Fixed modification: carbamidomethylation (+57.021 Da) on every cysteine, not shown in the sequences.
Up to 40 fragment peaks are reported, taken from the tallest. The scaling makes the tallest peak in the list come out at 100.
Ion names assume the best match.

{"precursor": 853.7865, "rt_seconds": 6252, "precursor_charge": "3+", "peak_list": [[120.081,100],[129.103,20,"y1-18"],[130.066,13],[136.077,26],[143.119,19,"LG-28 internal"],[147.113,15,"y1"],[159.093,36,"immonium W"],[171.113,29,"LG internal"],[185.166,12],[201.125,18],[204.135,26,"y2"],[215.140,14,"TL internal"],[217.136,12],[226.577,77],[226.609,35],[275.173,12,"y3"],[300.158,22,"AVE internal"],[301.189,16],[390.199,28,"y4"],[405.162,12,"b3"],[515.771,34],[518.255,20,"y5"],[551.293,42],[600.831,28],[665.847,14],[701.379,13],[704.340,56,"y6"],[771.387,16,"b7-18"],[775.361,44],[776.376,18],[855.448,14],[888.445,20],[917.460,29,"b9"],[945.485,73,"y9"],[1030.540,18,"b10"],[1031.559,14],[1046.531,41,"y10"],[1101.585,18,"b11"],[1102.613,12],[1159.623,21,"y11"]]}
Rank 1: WAM(ox)LGTLGAIAVEALTGIAWQDAGK 99%
Molecular formula: C116H183N29O34S; Theoretical neutral mass: 2558.3203 Da; Precursor error: +6.8 ppm; Matched intensity: 48%; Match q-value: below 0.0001; Precursor neutral mass: 2558.338 Da

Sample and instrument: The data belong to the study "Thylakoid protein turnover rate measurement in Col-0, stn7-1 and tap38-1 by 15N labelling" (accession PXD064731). The material is from Arabidopsis thaliana. Sample conditions: strain: Col-0; genotype: wild type; treatment: 15N metabolic labelling. The enzyme used for digestion was trypsin. Instrument: Orbitrap Exploris 240 (fragmentation by HCD).